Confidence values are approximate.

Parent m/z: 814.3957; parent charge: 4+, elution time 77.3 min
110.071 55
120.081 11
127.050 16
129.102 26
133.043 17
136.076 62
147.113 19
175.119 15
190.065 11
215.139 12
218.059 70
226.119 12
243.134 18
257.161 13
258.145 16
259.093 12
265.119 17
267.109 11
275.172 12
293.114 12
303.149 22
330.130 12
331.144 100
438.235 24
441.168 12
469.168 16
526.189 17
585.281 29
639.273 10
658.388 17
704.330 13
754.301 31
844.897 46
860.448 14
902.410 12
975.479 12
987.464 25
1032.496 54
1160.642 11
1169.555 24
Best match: C(cam)GLIEEAYGLDKIEFLQSHENQEIYQK - 60%
Observed mass: 3253.554 Da
Assigned peaks:
* 110.071 = imm. H
* 120.081 = imm. F
* 129.102 = y1-H2O
* 133.043 = a1
* 136.076 = imm. Y
* 147.113 = y1
* 190.065 = a2
* 215.139 = IE-CO internal
* 218.059 = b2
* 243.134 = IE internal
* 257.161 = y2-H2O
* 258.145 = y2-NH3
* 259.093 = EE internal
* 267.109 = HE internal
* 275.172 = y2
* 303.149 = a3
* 330.130 = EEA internal
* 331.144 = b3
* 438.235 = y3
* 975.479 = y24³⁺

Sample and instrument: The sample was prepared from Homo sapiens. Conditions of this sample: clinical group: histologically normal; time: adult; material: frontal cortex; extract: basic reversed-phase peptide fractionation; method: basic reversed-phase fractionation, LTQ Orbitrap Elite; fraction: 13. Tandem mass spectra were obtained by HCD.